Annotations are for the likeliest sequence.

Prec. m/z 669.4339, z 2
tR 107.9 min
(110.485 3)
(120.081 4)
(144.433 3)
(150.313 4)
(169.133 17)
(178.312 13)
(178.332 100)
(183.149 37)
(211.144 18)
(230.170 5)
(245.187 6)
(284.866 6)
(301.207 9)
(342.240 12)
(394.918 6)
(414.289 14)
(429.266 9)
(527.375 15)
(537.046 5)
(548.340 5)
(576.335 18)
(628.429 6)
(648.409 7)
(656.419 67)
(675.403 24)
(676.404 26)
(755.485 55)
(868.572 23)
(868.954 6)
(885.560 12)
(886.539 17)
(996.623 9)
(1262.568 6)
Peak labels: y2 at 245.187, y3 at 342.240, b1 at 301.207, b2 at 414.289, b3 at 527.375, b4 at 656.419, b5 at 755.485, b6 at 868.572, b7 at 996.623, tag ion at 230.170
Sequence: [TMT6plex]-ALIEVLQPLI (99%)
Molecular formula: C61[13C]4H113N12[15N]O16 | Monoisotopic mass: 1336.8533 Da | Precursor error: -0.0 ppm | Bond coverage: 8 of 9 | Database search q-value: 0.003 | Species: Homo sapiens | Observed mass: 1336.853 Da | Termini: one end was not made by the enzyme | Residues the ladder does not order: none

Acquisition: The sample was obtained from Homo sapiens. The sample was digested using trypsin. The fragmentation method was HCD, and the measurements were made on Orbitrap Fusion Lumos.